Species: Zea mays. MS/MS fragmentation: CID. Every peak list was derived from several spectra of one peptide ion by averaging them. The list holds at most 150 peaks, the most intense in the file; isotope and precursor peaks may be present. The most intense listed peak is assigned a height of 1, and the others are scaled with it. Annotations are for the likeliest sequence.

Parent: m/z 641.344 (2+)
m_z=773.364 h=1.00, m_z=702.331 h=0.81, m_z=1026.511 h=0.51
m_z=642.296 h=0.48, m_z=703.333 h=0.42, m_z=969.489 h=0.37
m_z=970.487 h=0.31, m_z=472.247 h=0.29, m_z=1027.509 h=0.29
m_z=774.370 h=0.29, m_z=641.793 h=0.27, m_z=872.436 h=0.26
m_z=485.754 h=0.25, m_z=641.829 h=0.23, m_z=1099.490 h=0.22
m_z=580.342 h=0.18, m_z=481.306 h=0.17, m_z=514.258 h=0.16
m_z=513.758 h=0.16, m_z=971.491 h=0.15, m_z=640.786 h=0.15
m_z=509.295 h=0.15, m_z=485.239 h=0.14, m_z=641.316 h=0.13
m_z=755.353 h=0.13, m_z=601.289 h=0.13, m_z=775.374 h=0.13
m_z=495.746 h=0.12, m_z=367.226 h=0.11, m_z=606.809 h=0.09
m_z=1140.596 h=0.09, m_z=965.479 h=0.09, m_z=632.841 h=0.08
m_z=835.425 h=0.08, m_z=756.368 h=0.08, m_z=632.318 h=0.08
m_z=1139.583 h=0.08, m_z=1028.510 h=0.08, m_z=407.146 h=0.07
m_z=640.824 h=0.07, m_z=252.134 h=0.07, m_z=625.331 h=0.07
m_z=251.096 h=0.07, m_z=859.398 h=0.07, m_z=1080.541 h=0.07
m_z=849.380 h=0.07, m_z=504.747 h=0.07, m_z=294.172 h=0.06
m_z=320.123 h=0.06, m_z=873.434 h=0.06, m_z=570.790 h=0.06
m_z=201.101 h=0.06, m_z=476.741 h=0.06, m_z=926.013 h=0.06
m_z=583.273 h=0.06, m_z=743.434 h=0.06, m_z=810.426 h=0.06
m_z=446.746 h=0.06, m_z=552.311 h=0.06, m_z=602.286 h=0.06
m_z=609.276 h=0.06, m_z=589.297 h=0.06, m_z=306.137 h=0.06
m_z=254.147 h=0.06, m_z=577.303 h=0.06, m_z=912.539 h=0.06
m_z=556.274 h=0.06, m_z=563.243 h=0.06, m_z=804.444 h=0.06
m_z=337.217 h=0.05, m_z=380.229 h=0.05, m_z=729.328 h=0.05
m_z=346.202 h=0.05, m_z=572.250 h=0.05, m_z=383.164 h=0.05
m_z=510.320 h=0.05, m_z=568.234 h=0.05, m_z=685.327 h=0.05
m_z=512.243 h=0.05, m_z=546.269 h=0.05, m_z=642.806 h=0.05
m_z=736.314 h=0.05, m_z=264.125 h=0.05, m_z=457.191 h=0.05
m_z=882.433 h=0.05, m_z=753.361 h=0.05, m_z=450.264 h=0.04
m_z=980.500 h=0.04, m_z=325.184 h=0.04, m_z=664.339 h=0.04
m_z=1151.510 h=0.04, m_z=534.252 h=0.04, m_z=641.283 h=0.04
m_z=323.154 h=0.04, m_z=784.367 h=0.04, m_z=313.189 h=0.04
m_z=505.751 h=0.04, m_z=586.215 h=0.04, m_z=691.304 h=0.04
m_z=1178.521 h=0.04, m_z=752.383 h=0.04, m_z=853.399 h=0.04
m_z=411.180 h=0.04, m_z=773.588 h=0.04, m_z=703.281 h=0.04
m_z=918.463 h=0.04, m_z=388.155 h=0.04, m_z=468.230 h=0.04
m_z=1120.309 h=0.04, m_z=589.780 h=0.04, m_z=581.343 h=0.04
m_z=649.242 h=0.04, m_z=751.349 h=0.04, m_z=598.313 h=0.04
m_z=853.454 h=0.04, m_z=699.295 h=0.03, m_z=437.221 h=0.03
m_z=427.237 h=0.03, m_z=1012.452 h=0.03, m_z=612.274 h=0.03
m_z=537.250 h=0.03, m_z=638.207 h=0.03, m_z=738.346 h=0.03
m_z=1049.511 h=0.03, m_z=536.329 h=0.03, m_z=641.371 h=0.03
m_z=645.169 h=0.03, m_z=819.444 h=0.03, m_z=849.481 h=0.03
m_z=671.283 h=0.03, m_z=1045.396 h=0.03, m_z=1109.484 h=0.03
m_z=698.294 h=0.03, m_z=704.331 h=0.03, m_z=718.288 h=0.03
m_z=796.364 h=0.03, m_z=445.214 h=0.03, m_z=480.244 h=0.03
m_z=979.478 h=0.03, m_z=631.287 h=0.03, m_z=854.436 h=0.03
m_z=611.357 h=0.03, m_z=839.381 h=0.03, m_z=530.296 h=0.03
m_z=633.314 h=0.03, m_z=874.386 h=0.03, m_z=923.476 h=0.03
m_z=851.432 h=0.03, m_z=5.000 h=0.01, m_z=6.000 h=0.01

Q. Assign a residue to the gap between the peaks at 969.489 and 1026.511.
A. For a gap of 57.022, the match is glycine (G), with residue mass 57.021.

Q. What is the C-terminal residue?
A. Arginine, symbol R.

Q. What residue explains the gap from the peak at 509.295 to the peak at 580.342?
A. They sit 71.047 apart, and that matches alanine (A) (residue mass 71.037).

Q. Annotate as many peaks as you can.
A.
472.247  y(4)
601.289  y(5)
702.331  y(6)
773.364  y(7)
872.436  y(8)
969.489  y(9)
485.239  y(9)^2
1026.511  y(10)
513.758  y(10)^2
1139.583  y(11)
313.189  b(4)
509.295  b(6)
580.342  b(7)
810.426  b(9)
583.273  y(5)-18
755.353  y(7)-18
854.436  y(8)-18
476.741  y(9)-17^2
504.747  y(10)-18^2
481.306  a(6)
632.318  prec-18^2
254.147  internal GPV
325.184  internal GPVA
367.226  internal LGPV
514.258  y(10)^2+i
581.343  b(7)+i
602.286  y(5)+i
703.333  y(6)+i
704.331  y(6)+2i
756.368  y(7)-18+i
774.370  y(7)+i
775.374  y(7)+2i
873.434  y(8)+i
970.487  y(9)+i
971.491  y(9)+2i
1027.509  y(10)+i
1028.510  y(10)+2i
1140.596  y(11)+i

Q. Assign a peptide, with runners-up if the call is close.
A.
#1 AALGPVATEPAER [99%]

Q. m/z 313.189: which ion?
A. The annotation at m/z 313.189 is b(4), which stands for the first 4 residues (AALG), charge 1+.

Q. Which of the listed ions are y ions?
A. y4, y5, y6, y7, y8, y9, y10 and y11.

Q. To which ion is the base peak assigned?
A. The peak at m/z 773.364 comes from y(7), that is, the last 7 residues (ATEPAER), charge 1+.